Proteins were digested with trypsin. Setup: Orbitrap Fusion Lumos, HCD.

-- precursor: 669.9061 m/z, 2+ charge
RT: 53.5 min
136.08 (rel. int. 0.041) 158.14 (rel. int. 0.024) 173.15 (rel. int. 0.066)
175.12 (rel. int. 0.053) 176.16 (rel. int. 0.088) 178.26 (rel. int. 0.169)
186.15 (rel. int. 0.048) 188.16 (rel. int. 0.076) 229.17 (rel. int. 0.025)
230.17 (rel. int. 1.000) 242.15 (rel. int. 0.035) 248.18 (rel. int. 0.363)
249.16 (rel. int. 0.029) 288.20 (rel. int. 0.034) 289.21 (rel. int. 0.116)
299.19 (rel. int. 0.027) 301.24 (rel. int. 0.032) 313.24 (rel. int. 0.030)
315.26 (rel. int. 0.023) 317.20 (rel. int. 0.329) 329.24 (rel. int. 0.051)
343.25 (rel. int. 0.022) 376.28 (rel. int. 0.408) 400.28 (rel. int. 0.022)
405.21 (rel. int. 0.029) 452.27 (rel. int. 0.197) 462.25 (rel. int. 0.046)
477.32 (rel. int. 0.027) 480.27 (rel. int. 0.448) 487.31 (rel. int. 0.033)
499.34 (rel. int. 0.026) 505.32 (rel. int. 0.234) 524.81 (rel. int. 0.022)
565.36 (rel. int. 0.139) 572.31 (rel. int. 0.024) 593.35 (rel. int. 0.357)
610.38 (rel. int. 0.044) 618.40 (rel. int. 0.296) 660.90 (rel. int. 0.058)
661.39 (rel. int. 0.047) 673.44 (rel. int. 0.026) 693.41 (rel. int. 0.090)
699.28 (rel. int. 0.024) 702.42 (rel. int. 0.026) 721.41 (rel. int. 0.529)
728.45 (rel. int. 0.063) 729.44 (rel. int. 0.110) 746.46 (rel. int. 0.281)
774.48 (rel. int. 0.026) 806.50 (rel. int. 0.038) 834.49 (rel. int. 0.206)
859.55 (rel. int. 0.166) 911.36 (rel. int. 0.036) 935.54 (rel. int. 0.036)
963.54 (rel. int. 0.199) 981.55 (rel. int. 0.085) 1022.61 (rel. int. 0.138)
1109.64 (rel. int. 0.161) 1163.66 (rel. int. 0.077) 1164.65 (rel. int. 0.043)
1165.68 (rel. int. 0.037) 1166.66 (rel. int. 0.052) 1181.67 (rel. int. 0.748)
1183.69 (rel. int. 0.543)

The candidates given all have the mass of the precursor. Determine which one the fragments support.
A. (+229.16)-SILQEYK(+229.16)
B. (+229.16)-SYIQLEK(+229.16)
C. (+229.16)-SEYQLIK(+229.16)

B, that is, (+229.16)-SYIQLEK(+229.16). The matched b and y ions number 4 for A, 12 for B and 4 for C.

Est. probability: 99%
Annotation:
* 230.17 = cleaved tag
* 721.41 = b(4)+
* 480.27 = b(2)+
* 376.28 = y(1)+
* 593.35 = b(3)+
* 317.20 = b(1)+
* 618.40 = y(3)+
* 746.46 = y(4)+
* 505.32 = y(2)+
* 834.49 = b(5)+
* 963.54 = b(6)+
* 452.27 = a(2)+
* 859.55 = y(5)+
* 565.36 = a(3)+
* 1022.61 = y(6)+
* 289.21 = a(1)+
* 729.44 = y(4)-NH3+
* 693.41 = a(4)+
* 728.45 = y(4)-H2O+
* 660.90 = precursor-H2O++
* 661.39 = precursor-NH3++
* 462.25 = b(2)-H2O+
* 136.08 = immonium Y
* 806.50 = a(5)+
* 935.54 = a(6)+
* 242.15 = int. IQ
* 487.31 = y(2)-H2O+
* 405.21 = int. YIQ